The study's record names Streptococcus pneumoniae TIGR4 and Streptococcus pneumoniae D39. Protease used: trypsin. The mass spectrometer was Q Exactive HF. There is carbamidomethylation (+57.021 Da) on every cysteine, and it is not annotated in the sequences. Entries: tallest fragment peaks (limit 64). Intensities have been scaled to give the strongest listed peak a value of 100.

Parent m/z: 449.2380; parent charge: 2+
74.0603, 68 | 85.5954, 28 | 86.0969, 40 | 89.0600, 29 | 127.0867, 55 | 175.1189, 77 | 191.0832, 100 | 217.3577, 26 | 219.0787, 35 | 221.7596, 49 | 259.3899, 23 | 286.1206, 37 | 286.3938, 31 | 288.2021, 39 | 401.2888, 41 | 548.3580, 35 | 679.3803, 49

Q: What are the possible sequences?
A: M(+15.99)AMFLLR
Reliability: 95%
Could also be: none in contention

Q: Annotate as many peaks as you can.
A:
m/z 175.1189: y1
m/z 288.2021: y2
m/z 401.2888: y3
m/z 548.3580: y4
m/z 219.0787: b2
m/z 286.1206: b3-CH4SO
m/z 191.0832: a2
m/z 86.0969: L/I immonium

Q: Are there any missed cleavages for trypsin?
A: None.

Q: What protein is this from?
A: Aspartate--ammonia ligase (asnA, Q04IJ8, Streptococcus pneumoniae), residues 300 to 306.